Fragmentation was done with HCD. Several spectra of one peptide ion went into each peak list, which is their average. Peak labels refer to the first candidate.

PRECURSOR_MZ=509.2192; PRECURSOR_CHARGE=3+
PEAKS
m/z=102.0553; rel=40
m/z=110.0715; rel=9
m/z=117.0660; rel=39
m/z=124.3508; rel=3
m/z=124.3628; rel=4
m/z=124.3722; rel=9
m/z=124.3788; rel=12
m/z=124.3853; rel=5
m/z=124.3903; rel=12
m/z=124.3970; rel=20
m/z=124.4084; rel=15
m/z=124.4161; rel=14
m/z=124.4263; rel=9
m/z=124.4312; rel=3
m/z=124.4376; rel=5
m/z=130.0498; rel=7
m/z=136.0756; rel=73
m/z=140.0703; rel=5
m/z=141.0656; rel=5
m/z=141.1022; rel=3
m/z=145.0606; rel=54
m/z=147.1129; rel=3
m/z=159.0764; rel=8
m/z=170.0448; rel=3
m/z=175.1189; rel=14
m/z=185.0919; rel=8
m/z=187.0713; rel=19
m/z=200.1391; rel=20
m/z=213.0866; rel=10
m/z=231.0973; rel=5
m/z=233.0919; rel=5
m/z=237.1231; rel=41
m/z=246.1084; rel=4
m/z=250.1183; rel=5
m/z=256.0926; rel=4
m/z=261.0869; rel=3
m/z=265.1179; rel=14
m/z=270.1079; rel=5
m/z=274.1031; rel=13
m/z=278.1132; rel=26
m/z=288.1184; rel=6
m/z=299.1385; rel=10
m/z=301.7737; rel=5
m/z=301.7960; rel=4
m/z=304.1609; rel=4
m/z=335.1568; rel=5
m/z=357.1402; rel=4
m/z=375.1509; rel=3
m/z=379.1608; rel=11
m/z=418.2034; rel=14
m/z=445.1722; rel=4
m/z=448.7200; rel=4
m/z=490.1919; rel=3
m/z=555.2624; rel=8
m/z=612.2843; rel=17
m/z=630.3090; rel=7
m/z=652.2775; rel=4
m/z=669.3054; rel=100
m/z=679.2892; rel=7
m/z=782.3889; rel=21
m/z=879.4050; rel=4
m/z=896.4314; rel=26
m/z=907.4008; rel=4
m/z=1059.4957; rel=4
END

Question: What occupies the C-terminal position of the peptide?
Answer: Residue: arginine (R).

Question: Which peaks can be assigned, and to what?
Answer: 175.1189: y1 +R, 304.1609: y2 +E, 418.2034: y3 +N, 555.2624: y4 +H, 612.2843: y5 +G, 669.3054: y6 +G, 335.1568: y6^2, 782.3889: y7 +I, 896.4314: y8 +N, 448.7200: y8^2, 1059.4957: y9 +Y, 652.2775: y6-17, 879.4050: y8-17, 102.0553: Imm-E, 110.0715: Imm-H, 136.0756: Imm-Y

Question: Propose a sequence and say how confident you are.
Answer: VGET[+79.9663]YNIGGHNER (good) or VGETY[+79.9663]NIGGHNER (speculative)

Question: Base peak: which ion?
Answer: For m/z 669.3054, the assignment is y6: the last 6 residues (GGHNER), charge 1+.

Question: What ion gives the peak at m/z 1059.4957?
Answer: The annotation at m/z 1059.4957 is y9, which stands for the last 9 residues (YNIGGHNER), charge 1+.